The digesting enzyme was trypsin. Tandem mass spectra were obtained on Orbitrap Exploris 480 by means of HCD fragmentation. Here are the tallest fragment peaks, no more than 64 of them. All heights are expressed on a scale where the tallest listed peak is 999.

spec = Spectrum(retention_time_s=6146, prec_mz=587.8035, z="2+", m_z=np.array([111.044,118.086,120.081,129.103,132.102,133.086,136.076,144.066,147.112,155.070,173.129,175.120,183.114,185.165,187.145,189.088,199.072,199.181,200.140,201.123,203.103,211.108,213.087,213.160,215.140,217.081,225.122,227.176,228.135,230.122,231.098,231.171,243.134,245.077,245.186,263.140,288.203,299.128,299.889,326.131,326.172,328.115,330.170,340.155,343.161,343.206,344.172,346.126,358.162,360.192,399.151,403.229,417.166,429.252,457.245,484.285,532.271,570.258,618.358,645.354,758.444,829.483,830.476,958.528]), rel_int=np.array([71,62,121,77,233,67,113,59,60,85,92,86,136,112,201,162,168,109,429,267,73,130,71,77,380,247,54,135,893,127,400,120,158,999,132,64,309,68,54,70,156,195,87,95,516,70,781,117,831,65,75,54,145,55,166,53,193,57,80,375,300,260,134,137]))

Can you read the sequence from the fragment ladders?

For the precursor at m/z 587.8035 in charge state 2+, the neutral mass is 1173.592 Da.

Reading from the C-terminal end, the y series starts at water plus a proton (19.018):
y1 175.120: +156.102 = R
y2 288.203: +113.083 = L/I
y3 403.229: +115.026 = D
y4 532.271: +129.042 = E
y5 645.354: +113.083 = L/I
y6 758.444: +113.090 = L/I
y7 829.483: +71.039 = A
y8 958.528: +129.045 = E
Taking the last y ion from MH+ leaves 216.07 = a gap (could be D + T, or E + S, in either order)

The b series is read from the N-terminus and starts from a proton (1.007):
b2 217.081: +216.074 = a gap (could be D + T, or E + S, in either order)
b3 346.126: +129.045 = E
b4 417.166: +71.040 = A

What the steps support is [gap 216.074]EALLEDLR; they leave the rest open. I and L are not distinguished.

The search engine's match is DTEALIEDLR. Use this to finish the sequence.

DT weighs 216.075, for the gap of 216.074.
Peptide mass: 1173.588 Da (calculated).

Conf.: very strong
Annotation:
y1+	175.120
a2+	189.088
b2-H2O+	199.072
b2+	217.081
y2+	288.203
b3-H2O+	328.115
internal IED-H2O	340.155
b3+	346.126
internal IED	358.162
b4-H2O+	399.151
y3+	403.229
b4+	417.166
y4+	532.271
y5+	645.354
y6+	758.444
y7+	829.483
y8+	958.528